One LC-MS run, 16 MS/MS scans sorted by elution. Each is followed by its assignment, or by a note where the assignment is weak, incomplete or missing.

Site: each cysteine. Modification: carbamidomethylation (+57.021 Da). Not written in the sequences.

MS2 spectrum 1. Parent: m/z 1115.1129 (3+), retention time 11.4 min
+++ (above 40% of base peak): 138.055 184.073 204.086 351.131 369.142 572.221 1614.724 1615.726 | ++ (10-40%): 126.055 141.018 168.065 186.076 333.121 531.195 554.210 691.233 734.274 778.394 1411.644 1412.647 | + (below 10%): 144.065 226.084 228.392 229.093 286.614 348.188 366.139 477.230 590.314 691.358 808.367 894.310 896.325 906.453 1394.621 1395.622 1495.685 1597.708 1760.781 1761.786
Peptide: NNYN(HexNAc4Hex6Fuc1)QSTLESNK as its M+1 isotope (probable)
Mods: an N-glycan of composition HexNAc4Hex6Fuc1 on N4 | Organism: Spodoptera frugiperda
Annotated peaks: 138.055 (ox HexNAc fragment) | 144.065 (ox HexNAc fragment) | 168.065 (ox HexNAc-2H2O) | 186.076 (ox HexNAc-H2O) | 204.086 (ox HexNAc) | 229.093 (b2) | 348.188 (y3) | 366.139 (ox HexHexNAc) | 477.230 (y4) | 590.314 (y5) | 691.358 (y6) | 778.394 (y7) | 906.453 (y8) | 1411.644 (Y0) | 1412.647 (Y0 13C) | 1614.724 (Y1) | 1615.726 (Y1 13C) | 1760.781 (Y1+Fuc) | 1761.786 (Y1+Fuc 13C)

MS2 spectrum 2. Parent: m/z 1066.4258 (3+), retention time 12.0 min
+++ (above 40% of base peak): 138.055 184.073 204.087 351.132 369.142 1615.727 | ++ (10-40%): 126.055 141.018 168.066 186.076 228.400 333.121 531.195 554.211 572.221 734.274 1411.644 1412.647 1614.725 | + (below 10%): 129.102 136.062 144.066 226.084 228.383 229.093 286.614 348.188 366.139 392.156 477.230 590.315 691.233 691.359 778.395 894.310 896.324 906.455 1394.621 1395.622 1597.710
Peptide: NNYN(HexNAc4Hex6)QSTLESNK as its M+1 isotope (probable)
Mods: an N-glycan of composition HexNAc4Hex6 on N4 | Organism: Spodoptera frugiperda
Annotated peaks: 129.102 (y1-H2O) | 138.055 (ox HexNAc fragment) | 144.066 (ox HexNAc fragment) | 168.066 (ox HexNAc-2H2O) | 186.076 (ox HexNAc-H2O) | 204.087 (ox HexNAc) | 229.093 (b2) | 348.188 (y3) | 366.139 (ox HexHexNAc) | 392.156 (b3) | 477.230 (y4) | 590.315 (y5) | 691.359 (y6) | 778.395 (y7) | 906.455 (y8) | 1411.644 (Y0) | 1412.647 (Y0 13C) | 1614.725 (Y1) | 1615.727 (Y1 13C)

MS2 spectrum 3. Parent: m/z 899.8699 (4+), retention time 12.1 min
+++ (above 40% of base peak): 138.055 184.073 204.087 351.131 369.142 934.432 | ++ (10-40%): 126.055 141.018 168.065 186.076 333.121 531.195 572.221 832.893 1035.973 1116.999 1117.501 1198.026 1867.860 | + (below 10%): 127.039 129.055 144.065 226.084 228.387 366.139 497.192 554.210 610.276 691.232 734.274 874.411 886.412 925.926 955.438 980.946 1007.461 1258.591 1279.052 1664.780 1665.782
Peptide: not identified

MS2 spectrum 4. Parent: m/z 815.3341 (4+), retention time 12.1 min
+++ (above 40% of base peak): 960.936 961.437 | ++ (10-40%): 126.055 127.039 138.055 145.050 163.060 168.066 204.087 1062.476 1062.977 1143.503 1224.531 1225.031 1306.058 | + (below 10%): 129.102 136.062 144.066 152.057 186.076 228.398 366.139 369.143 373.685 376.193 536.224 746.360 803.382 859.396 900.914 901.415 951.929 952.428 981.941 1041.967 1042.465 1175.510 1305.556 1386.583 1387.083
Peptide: GCRPTN(HexNAc2Hex7)ASAGPLCSNR (probable)
Mods: an N-glycan of composition HexNAc2Hex7 on N6
Annotated peaks: 138.055 (ox HexNAc fragment) | 144.066 (ox HexNAc fragment) | 168.066 (ox HexNAc-2H2O) | 186.076 (ox HexNAc-H2O) | 204.087 (ox HexNAc) | 366.139 (ox HexHexNAc) | 373.685 (y6 2+) | 376.193 (y3) | 536.224 (y4) | 746.360 (y6) | 803.382 (y7) | 859.396 (Y0 2+) | 960.936 (Y1 2+) | 961.437 (Y1 2+ 13C) | 1062.476 (Y2 2+) | 1062.977 (Y2 2+ 13C) | 1143.503 (Y3 2+) | 1224.531 (Y4 2+) | 1225.031 (Y4 2+ 13C) | 1305.556 (Y5 2+) | 1306.058 (Y5 2+ 13C)

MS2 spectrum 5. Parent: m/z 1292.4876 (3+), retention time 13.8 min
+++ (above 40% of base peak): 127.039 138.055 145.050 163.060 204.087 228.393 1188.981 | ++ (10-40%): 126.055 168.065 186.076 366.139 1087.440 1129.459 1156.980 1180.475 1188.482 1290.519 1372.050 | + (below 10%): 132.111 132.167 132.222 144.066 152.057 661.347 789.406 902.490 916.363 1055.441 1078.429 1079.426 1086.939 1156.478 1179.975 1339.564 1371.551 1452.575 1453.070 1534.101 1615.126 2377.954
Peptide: no confident match

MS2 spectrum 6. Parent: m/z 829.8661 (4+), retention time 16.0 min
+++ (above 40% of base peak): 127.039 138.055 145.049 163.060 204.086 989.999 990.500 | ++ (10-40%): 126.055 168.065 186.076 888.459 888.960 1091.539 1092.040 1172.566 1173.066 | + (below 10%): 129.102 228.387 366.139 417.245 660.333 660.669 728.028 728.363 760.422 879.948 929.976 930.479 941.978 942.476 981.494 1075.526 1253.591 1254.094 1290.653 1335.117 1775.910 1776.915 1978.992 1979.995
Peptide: SKGN(HexNAc2Hex7)VSKAEDTIEAAQK (probable)
Mods: an N-glycan of composition HexNAc2Hex7 on N4
Annotated peaks: 129.102 (y1-H2O) | 138.055 (ox HexNAc fragment) | 168.065 (ox HexNAc-2H2O) | 186.076 (ox HexNAc-H2O) | 204.086 (ox HexNAc) | 366.139 (ox HexHexNAc) | 417.245 (y4) | 660.333 (Y1 3+) | 660.669 (Y1 3+ 13C) | 728.028 (Y2 3+) | 728.363 (Y2 3+ 13C) | 760.422 (y7) | 888.459 (Y0 2+) | 888.960 (Y0 2+ 13C) | 989.999 (Y1 2+) | 990.500 (Y1 2+ 13C) | 1075.526 (y10) | 1091.539 (Y2 2+) | 1092.040 (Y2 2+ 13C) | 1172.566 (Y3 2+) | 1173.066 (Y3 2+ 13C) | 1253.591 (Y4 2+) | 1254.094 (Y4 2+ 13C) | 1290.653 (y12) | 1775.910 (Y0) | 1776.915 (Y0 13C) | 1978.992 (Y1) | 1979.995 (Y1 13C)

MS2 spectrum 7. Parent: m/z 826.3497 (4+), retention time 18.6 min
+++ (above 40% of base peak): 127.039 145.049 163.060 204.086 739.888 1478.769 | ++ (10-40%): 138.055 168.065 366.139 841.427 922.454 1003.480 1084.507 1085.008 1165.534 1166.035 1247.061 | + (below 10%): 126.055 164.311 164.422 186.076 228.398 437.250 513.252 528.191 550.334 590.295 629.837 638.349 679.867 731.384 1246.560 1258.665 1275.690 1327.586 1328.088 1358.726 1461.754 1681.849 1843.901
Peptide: SLVHLN(HexNAc2Hex10)VSHNR (probable)
Mods: an N-glycan of composition HexNAc2Hex10 on N6 | Organism: Spodoptera frugiperda
Annotated peaks: 138.055 (ox HexNAc fragment) | 168.065 (ox HexNAc-2H2O) | 186.076 (ox HexNAc-H2O) | 204.086 (ox HexNAc) | 366.139 (ox HexHexNAc) | 437.250 (b4) | 513.252 (y4) | 528.191 (ox Hex2HexNAc) | 550.334 (b5) | 638.349 (Y0 2+) | 739.888 (Y1 2+) | 841.427 (Y2 2+) | 922.454 (Y3 2+) | 1003.480 (Y4 2+) | 1084.507 (Y5 2+) | 1085.008 (Y5 2+ 13C) | 1275.690 (Y0) | 1478.769 (Y1) | 1681.849 (Y2) | 1843.901 (Y3)

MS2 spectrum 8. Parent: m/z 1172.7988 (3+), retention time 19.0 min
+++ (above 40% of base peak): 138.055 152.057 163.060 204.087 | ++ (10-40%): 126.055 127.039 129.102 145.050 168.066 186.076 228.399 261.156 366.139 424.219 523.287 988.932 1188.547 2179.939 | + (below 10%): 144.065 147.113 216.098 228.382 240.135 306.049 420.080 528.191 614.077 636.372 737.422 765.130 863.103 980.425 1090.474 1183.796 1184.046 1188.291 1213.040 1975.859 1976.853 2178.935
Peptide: TNDDSETN(HexNAc2Hex7)NTM(ox)TLVYNK (probable)
Mods: an N-glycan of composition HexNAc2Hex7 on N8 and oxidation on M11
Annotated peaks: 129.102 (y1-H2O) | 138.055 (ox HexNAc fragment) | 144.065 (ox HexNAc fragment) | 147.113 (y1) | 168.066 (ox HexNAc-2H2O) | 186.076 (ox HexNAc-H2O) | 204.087 (ox HexNAc) | 216.098 (b2) | 261.156 (y2) | 366.139 (ox HexHexNAc) | 424.219 (y3) | 523.287 (y4) | 528.191 (ox Hex2HexNAc) | 636.372 (y5) | 737.422 (y6) | 1975.859 (Y0) | 1976.853 (Y0 13C) | 2178.935 (Y1) | 2179.939 (Y1 13C)

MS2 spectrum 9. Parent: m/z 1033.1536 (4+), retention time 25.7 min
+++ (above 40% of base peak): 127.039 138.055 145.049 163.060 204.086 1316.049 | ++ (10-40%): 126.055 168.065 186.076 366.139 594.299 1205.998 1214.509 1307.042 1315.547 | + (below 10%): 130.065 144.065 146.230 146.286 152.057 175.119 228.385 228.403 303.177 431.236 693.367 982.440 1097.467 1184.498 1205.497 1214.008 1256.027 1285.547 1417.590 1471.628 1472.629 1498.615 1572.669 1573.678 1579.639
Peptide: VCTNHN(HexNAc2Hex8)ETWTSDCEVYQQR (probable)
Mods: an N-glycan of composition HexNAc2Hex8 on N6
Annotated peaks: 138.055 (ox HexNAc fragment) | 144.065 (ox HexNAc fragment) | 168.065 (ox HexNAc-2H2O) | 175.119 (y1) | 186.076 (ox HexNAc-H2O) | 204.086 (ox HexNAc) | 303.177 (y2) | 366.139 (ox HexHexNAc) | 431.236 (y3) | 594.299 (y4) | 693.367 (y5) | 982.440 (y7) | 1097.467 (y8) | 1184.498 (y9) | 1214.008 (Y0 2+) | 1214.509 (Y0 2+ 13C) | 1285.547 (y10) | 1315.547 (Y1 2+) | 1316.049 (Y1 2+ 13C) | 1471.628 (y11) | 1472.629 (y11 13C) | 1572.669 (y12) | 1573.678 (y12 13C)

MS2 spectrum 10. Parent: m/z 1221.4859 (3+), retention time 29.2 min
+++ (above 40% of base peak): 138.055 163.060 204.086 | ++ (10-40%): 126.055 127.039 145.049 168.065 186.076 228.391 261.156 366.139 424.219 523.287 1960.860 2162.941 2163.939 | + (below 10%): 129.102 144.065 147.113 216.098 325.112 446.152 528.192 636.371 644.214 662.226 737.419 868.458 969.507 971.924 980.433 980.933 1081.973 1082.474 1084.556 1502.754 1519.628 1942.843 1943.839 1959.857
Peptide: TNDDSETN(HexNAc2Hex8)NTMTLVYNK (probable)
Mods: an N-glycan of composition HexNAc2Hex8 on N8
Annotated peaks: 129.102 (y1-H2O) | 138.055 (ox HexNAc fragment) | 144.065 (ox HexNAc fragment) | 147.113 (y1) | 168.065 (ox HexNAc-2H2O) | 186.076 (ox HexNAc-H2O) | 204.086 (ox HexNAc) | 216.098 (b2) | 261.156 (y2) | 366.139 (ox HexHexNAc) | 424.219 (y3) | 446.152 (b4) | 523.287 (y4) | 528.192 (ox Hex2HexNAc) | 636.371 (y5) | 644.214 (b6-H2O) | 662.226 (b6) | 737.419 (y6) | 868.458 (y7) | 969.507 (y8) | 980.433 (Y0 2+) | 980.933 (Y0 2+ 13C) | 1081.973 (Y1 2+) | 1082.474 (Y1 2+ 13C) | 1519.628 (b14-NH3) | 1959.857 (Y0) | 1960.860 (Y0 13C) | 2162.941 (Y1) | 2163.939 (Y1 13C)

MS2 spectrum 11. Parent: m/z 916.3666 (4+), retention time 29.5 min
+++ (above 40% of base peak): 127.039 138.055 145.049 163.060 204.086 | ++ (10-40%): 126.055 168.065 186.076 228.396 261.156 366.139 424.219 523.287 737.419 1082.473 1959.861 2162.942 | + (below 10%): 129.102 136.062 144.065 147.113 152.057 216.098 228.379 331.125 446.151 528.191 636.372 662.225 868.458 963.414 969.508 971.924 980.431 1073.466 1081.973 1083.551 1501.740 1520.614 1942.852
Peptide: TNDDSETN(HexNAc2Hex8)NTMTLVYNK (probable)
Mods: an N-glycan of composition HexNAc2Hex8 on N8
Annotated peaks: 129.102 (y1-H2O) | 138.055 (ox HexNAc fragment) | 144.065 (ox HexNAc fragment) | 147.113 (y1) | 168.065 (ox HexNAc-2H2O) | 186.076 (ox HexNAc-H2O) | 204.086 (ox HexNAc) | 216.098 (b2) | 261.156 (y2) | 331.125 (b3) | 366.139 (ox HexHexNAc) | 424.219 (y3) | 446.151 (b4) | 523.287 (y4) | 528.191 (ox Hex2HexNAc) | 636.372 (y5) | 662.225 (b6) | 737.419 (y6) | 868.458 (y7) | 969.508 (y8) | 980.431 (Y0 2+) | 1081.973 (Y1 2+) | 1082.473 (Y1 2+ 13C) | 1083.551 (y9) | 1959.861 (Y0) | 2162.942 (Y1)

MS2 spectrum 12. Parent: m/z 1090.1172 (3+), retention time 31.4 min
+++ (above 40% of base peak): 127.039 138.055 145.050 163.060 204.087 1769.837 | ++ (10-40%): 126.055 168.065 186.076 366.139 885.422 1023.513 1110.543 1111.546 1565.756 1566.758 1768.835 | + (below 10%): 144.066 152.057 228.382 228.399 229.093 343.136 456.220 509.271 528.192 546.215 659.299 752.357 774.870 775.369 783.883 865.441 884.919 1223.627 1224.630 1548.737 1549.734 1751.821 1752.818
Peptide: NNN(HexNAc2Hex8)ISGTLNENTFK (probable)
Mods: an N-glycan of composition HexNAc2Hex8 on N3 | Organism: Spodoptera frugiperda
Annotated peaks: 138.055 (ox HexNAc fragment) | 144.066 (ox HexNAc fragment) | 168.065 (ox HexNAc-2H2O) | 186.076 (ox HexNAc-H2O) | 204.087 (ox HexNAc) | 229.093 (b2) | 343.136 (b3) | 366.139 (ox HexHexNAc) | 456.220 (b4) | 509.271 (y4) | 528.192 (ox Hex2HexNAc) | 752.357 (y6) | 865.441 (y7) | 884.919 (Y1 2+) | 1023.513 (y9) | 1110.543 (y10) | 1111.546 (y10 13C) | 1223.627 (y11) | 1565.756 (Y0) | 1566.758 (Y0 13C) | 1768.835 (Y1) | 1769.837 (Y1 13C)

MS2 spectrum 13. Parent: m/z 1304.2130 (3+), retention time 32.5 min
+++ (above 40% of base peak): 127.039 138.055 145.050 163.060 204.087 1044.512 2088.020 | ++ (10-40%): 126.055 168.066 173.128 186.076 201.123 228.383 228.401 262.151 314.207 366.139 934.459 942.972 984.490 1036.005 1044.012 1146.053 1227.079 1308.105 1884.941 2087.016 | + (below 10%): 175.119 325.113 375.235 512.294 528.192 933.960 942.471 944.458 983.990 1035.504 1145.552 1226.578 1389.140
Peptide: TVIVDNNTWNNTHISR, carrying an N-glycan of composition HexNAc2Hex10 (+2026.687 Da) at an undetermined site (probable)
Annotated peaks: 138.055 (ox HexNAc fragment) | 168.066 (ox HexNAc-2H2O) | 173.128 (a2) | 175.119 (y1) | 186.076 (ox HexNAc-H2O) | 201.123 (b2) | 204.087 (ox HexNAc) | 262.151 (y2) | 314.207 (b3) | 366.139 (ox HexHexNAc) | 375.235 (y3) | 512.294 (y4) | 528.192 (ox Hex2HexNAc) | 942.471 (Y0 2+) | 942.972 (Y0 2+ 13C) | 1044.012 (Y1 2+) | 1044.512 (Y1 2+ 13C) | 1145.552 (Y2 2+) | 1226.578 (Y3 2+) | 1227.079 (Y3 2+ 13C) | 2087.016 (Y1) | 2088.020 (Y1 13C)

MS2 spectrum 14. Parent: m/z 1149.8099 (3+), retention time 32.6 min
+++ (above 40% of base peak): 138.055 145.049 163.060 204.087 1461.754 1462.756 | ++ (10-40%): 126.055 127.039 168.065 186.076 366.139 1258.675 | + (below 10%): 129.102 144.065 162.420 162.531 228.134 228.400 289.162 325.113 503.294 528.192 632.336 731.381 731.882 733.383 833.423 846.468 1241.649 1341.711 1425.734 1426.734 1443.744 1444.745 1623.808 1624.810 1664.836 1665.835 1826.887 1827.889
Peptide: GVAAN(HexNAc2Hex11)LTETLNR (probable)
Mods: an N-glycan of composition HexNAc2Hex11 on N5
Annotated peaks: 129.102 (a2) | 138.055 (ox HexNAc fragment) | 144.065 (ox HexNAc fragment) | 168.065 (ox HexNAc-2H2O) | 186.076 (ox HexNAc-H2O) | 204.087 (ox HexNAc) | 228.134 (b3) | 289.162 (y2) | 366.139 (ox HexHexNAc) | 503.294 (y4) | 528.192 (ox Hex2HexNAc) | 632.336 (y5) | 731.381 (Y1 2+) | 731.882 (Y1 2+ 13C) | 733.383 (y6) | 846.468 (y7) | 1258.675 (Y0) | 1461.754 (Y1) | 1462.756 (Y1 13C) | 1664.836 (Y2) | 1665.835 (Y2 13C) | 1826.887 (Y3) | 1827.889 (Y3 13C)

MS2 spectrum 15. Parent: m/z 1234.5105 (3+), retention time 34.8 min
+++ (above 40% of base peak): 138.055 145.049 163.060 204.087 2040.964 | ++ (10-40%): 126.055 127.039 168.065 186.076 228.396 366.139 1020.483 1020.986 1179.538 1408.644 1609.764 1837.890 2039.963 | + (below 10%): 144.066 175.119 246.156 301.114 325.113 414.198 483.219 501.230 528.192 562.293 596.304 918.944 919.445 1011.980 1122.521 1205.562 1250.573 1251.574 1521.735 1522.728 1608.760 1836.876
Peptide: GSSSISIGTAGGWN(HexNAc2Hex9)STQAR (probable)
Mods: an N-glycan of composition HexNAc2Hex9 on N14
Annotated peaks: 138.055 (ox HexNAc fragment) | 144.066 (ox HexNAc fragment) | 168.065 (ox HexNAc-2H2O) | 175.119 (y1) | 186.076 (ox HexNAc-H2O) | 204.087 (ox HexNAc) | 246.156 (y2) | 301.114 (b4-H2O) | 366.139 (ox HexHexNAc) | 414.198 (b5-H2O) | 501.230 (b6-H2O) | 528.192 (ox Hex2HexNAc) | 562.293 (y5) | 918.944 (Y0 2+) | 919.445 (y8) | 1020.483 (Y1 2+) | 1020.986 (Y1 2+ 13C) | 1205.562 (y12) | 1836.876 (Y0) | 1837.890 (Y0 13C) | 2039.963 (Y1) | 2040.964 (Y1 13C)

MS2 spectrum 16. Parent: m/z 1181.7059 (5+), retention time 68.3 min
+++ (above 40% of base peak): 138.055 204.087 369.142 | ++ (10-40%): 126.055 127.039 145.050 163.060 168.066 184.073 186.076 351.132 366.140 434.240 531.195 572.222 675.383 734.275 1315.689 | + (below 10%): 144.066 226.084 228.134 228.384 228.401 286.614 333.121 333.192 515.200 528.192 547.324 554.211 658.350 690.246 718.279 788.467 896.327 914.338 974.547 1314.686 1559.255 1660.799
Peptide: not identified

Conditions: Organisms in this study: Spodoptera frugiperda and Trichoplusia ni. Sample details: strain: Sf9; material: whole cell lysate; medium: IPL-41 medium without additives; time: 4 days; extract: tryptic glycopeptides, IP-HILIC enriched; fraction: IP-HILIC fraction 39. Protease: trypsin. Spectra were acquired on Orbitrap Exploris 480.